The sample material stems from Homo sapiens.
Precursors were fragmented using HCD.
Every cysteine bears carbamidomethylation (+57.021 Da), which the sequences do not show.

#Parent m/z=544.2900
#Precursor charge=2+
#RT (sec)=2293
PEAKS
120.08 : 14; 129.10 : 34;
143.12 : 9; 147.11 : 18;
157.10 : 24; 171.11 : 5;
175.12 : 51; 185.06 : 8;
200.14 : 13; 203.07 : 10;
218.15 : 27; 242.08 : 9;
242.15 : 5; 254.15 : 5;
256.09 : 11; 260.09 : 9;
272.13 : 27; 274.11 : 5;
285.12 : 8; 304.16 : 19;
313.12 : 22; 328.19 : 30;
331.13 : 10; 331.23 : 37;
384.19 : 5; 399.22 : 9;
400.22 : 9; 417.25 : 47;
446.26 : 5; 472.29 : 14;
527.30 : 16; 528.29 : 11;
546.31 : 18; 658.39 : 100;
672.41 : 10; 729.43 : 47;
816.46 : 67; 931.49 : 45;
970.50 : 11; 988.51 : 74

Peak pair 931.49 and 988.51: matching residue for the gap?
With a residue mass of 57.02, glycine (G) matches the gap of 57.02.

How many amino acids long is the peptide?
Number of residues: 10.

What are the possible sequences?
VGDSALQLER
Reliability: highly likely, 90%

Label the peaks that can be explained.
{"y1": 175.12, "y2": 304.16, "y3": 417.25, "y5": 658.39, "y6": 729.43, "y7": 816.46, "y8": 931.49, "y9": 988.51, "b2": 157.10, "b3": 272.13, "y3-NH3": 400.22, "y4-H2O": 527.30, "y9-H2O": 970.50, "a2": 129.10, "internal DS-H2O": 185.06, "internal DS": 203.07, "internal GDS-H2O": 242.08, "internal LQ": 242.15, "internal DSA-H2O": 256.09, "internal GDS": 260.09, "internal DSA": 274.11, "internal GDSA": 331.13}